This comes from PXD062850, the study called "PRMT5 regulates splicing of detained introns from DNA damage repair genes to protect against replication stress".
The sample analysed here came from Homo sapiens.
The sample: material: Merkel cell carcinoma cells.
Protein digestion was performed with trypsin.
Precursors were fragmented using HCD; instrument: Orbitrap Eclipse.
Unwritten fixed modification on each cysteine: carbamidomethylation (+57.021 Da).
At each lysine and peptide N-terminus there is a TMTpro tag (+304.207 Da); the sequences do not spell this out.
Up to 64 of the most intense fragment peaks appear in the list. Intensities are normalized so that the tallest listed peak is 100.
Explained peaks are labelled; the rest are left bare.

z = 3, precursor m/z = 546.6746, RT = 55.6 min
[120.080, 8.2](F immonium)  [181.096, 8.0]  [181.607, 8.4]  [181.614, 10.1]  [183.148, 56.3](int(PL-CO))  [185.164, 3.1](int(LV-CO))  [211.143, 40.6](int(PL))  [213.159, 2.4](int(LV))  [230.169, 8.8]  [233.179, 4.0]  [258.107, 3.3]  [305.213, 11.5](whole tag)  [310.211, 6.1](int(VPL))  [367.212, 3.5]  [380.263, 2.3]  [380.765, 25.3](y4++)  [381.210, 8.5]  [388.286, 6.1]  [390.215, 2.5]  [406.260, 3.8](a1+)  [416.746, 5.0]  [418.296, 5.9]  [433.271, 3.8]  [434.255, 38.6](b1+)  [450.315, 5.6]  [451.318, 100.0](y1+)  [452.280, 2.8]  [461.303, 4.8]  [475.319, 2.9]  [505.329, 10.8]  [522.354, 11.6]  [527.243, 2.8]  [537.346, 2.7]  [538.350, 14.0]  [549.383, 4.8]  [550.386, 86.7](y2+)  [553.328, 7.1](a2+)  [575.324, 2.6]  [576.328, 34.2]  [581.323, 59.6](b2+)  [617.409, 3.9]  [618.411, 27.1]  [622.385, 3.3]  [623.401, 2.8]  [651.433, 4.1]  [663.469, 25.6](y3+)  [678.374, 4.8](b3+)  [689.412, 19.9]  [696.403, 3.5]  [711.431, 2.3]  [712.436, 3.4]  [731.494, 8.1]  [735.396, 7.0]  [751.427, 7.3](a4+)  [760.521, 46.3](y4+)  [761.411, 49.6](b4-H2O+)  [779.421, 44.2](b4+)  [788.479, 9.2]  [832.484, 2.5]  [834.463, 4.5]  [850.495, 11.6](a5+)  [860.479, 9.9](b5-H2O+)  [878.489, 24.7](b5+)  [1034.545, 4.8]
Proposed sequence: EFPTVPLVK 0.99
Modified residues: only the fixed ones; Calculated monoisotopic mass: 1637.0049 Da; Matched intensity: 70%; From protein: UTP--glucose-1-phosphate uridylyltransferase (UGP2, Q16851); Position in protein: 423-431; Taxon: Homo sapiens; Observed mass: 1637.002 Da